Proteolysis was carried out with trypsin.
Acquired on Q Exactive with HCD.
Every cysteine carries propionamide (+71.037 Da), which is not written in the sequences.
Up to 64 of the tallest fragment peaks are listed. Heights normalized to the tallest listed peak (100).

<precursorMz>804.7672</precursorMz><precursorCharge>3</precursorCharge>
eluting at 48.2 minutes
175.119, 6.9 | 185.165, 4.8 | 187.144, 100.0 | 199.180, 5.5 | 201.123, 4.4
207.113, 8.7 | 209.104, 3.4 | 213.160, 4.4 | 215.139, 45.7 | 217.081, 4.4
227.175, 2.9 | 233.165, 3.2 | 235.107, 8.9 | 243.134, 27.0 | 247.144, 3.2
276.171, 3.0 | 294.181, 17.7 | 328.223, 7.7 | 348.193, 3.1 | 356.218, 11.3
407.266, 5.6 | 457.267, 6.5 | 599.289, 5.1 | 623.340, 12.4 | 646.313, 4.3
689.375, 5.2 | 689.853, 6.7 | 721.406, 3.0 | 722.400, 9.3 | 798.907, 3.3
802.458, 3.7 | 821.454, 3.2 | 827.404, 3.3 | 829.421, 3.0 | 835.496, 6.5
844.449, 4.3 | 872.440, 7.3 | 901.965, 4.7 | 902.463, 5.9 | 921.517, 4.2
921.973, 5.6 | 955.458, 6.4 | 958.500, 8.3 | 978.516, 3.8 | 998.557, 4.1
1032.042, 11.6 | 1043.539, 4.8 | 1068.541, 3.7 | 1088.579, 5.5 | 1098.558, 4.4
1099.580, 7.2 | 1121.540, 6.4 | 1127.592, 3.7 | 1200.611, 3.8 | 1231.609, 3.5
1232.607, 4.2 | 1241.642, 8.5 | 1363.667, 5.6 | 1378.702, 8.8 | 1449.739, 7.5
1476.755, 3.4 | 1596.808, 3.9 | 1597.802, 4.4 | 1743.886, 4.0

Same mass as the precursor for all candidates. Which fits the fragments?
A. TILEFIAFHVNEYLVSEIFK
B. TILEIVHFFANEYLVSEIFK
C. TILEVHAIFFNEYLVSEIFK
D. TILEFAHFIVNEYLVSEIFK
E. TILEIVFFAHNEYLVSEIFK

The answer is E.

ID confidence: confident
Assigned peaks: 185.165 is int(IV-CO) | 187.144 is a2 | 199.180 is int(IL-CO) | 209.104 is int(AH) | 213.160 is int(IV) | 215.139 is b2 | 217.081 is int(SE) | 227.175 is int(IL) | 243.134 is int(LE) | 247.144 is int(VF) | 276.171 is y2-H2O | 294.181 is y2 | 328.223 is b3 | 356.218 is int(ILE) | 407.266 is y3 | 457.267 is b4 | 623.340 is y5 | 689.853 is y11++ | 798.907 is y13++ | 835.496 is y7 | 872.440 is y14++ | 921.973 is y15++ | 978.516 is y16++ | 998.557 is y8 | 1099.580 is y18++ | 1127.592 is y9 | 1241.642 is y10 | 1378.702 is y11 | 1449.739 is y12 | 1596.808 is y13 | 1597.802 is y13 isotope | 1743.886 is y14